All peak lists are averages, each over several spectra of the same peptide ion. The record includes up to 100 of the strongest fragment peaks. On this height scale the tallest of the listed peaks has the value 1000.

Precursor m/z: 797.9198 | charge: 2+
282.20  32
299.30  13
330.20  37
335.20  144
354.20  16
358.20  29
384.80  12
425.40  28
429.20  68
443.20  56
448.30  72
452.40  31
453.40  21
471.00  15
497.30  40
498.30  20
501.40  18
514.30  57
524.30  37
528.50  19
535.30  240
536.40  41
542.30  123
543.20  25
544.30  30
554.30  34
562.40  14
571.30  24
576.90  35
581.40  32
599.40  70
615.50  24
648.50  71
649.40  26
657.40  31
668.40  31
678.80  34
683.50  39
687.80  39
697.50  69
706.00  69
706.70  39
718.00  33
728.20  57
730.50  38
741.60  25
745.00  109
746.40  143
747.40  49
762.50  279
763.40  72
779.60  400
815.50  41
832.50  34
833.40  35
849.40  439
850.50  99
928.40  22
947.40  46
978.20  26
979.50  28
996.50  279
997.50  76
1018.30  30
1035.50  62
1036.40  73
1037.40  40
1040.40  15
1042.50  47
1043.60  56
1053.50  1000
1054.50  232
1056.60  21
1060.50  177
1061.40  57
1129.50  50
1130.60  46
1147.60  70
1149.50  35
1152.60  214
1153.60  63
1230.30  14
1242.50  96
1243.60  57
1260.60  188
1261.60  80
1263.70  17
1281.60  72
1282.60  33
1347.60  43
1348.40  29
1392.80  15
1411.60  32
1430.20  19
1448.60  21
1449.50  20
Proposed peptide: IAEEVGFSNISLSTK (confidence 99%)
Share of listed intensity explained: 71%
Source protein: Uncharacterized protein C11D3.15 (SPAC11D3.15, Q10094)
Taxon: Schizosaccharomyces pombe
Residues whose order the peaks leave open: I1-E3, T14-K15
Identified fragments: 335.20 y3, 443.20 b4, 448.30 y4, 514.30 a5, 524.30 b5-H2O, 535.30 y5, 536.40 y5+i, 542.30 b5, 543.20 b5+i, 571.30 a6, 599.40 b6, 648.50 y6, 649.40 y6+i, 746.40 b7, 747.40 b7+i, 762.50 y7, 763.40 y7+i, 832.50 y8-NH3, 833.40 b8, 849.40 y8, 850.50 y8+i, 947.40 b9, 979.50 y9-NH3, 996.50 y9, 997.50 y9+i, 1035.50 y10-H2O, 1042.50 b10-H2O, 1043.60 b10-NH3, 1053.50 y10, 1054.50 y10+i, 1060.50 b10, 1061.40 b10+i, 1129.50 b11-H2O, 1147.60 b11, 1152.60 y11, 1153.60 y11+i, 1242.50 b12-H2O, 1260.60 b12, 1261.60 b12+i, 1263.70 y12-H2O, 1281.60 y12, 1282.60 y12+i, 1347.60 b13, 1348.40 b13+i

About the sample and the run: This one is from Schizosaccharomyces pombe. Fragmented using CID. The fragment scans are low resolution (about ±0.5 m/z).